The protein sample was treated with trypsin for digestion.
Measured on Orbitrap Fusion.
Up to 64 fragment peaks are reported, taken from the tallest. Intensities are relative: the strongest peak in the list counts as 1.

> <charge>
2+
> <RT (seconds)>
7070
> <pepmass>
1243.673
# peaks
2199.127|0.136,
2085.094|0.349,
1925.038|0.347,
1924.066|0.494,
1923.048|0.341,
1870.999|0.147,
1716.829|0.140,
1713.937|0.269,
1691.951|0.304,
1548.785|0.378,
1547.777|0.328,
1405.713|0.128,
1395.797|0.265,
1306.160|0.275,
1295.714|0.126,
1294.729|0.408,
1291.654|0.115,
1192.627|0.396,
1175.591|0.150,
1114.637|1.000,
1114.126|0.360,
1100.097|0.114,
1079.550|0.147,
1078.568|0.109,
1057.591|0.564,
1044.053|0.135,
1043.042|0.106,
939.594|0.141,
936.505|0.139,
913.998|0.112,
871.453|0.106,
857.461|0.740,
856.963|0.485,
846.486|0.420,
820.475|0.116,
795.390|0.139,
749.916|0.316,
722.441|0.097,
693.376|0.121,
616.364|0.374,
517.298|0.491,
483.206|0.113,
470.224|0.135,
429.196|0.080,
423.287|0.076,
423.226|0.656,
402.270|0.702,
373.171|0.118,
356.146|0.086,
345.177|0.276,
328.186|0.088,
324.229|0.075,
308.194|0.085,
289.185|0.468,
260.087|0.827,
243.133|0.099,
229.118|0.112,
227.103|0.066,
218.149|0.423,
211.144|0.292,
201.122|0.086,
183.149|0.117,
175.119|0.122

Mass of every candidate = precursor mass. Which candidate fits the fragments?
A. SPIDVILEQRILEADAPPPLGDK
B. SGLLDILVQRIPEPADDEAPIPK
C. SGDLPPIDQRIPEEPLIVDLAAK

C, i.e. SGDLPPIDQRIPEEPLIVDLAAK.

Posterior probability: 0.99
Fragment assignments: [(218.15, "y2"), (289.19, "y3"), (402.27, "y4"), (517.30, "y5"), (616.36, "y6"), (939.59, "y9"), (1294.73, "y12"), (1691.95, "y15"), (846.49, "y15 2+"), (1057.59, "y19 2+"), (1114.13, "y20 2+"), (260.09, "b3"), (373.17, "b4"), (470.22, "b5"), (795.39, "b8"), (1079.55, "b10"), (1192.63, "b11"), (1547.78, "b14"), (1871.00, "b17"), (2085.09, "b19"), (1043.04, "b19 2+"), (201.12, "y2-NH3"), (1175.59, "b11-NH3"), (345.18, "a4"), (183.15, "int. LP-CO"), (211.14, "int. LP"), (227.10, "int. PE"), (229.12, "int. DL"), (308.19, "int. LPP"), (324.23, "int. PLI"), (328.19, "int. IVD"), (356.15, "int. PEE"), (423.23, "int. DLPP"), (1548.79, "b14 isotope")]